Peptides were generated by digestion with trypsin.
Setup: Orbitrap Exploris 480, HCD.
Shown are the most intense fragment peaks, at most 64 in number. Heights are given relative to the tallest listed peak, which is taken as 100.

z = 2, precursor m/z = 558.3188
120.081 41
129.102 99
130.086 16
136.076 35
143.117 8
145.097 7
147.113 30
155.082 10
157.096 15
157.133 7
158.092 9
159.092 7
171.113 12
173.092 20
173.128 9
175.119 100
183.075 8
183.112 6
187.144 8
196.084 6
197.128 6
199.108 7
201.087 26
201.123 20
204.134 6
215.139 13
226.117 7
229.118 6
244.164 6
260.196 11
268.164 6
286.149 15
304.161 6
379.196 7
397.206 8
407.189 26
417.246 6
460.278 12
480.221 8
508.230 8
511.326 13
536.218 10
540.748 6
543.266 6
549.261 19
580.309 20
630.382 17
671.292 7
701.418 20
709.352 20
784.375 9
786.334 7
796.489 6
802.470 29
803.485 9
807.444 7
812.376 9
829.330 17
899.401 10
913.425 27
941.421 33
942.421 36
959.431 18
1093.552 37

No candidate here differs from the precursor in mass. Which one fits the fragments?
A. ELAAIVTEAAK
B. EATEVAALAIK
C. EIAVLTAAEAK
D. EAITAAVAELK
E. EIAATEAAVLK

Choice D, EAITAAVAELK.

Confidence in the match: 99%
Fragment annotation: {"y1-H2O": 129.102, "y1-NH3": 130.086, "y1": 147.113, "a2": 173.092, "b2-H2O": 183.075, "b2": 201.087, "y2": 260.196, "b4-H2O": 397.206, "y4": 460.278, "y6": 630.382, "y7": 701.418, "y8": 802.470}